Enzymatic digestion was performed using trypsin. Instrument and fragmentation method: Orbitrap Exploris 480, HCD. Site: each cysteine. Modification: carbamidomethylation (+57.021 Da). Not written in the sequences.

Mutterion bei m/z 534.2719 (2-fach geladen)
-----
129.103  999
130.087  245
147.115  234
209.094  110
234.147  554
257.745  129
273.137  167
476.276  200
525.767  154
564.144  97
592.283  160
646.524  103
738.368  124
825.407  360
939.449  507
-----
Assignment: KNSFDELSK, probability 0.99
Error: -0.2 ppm
Matched intensity: 85%
Backbone bonds with an ion: 6 of 8
Neutral mass: 1066.529 Da
Order not fixed by the main ion series: F4-D5, E6-L7
Matched peaks: 129.103 -> y1-H2O, 130.087 -> y1-NH3, 147.115 -> y1, 234.147 -> y2, 476.276 -> y4, 525.767 -> precursor-NH3++, 592.283 -> b5, 738.368 -> y6, 825.407 -> y7, 939.449 -> y8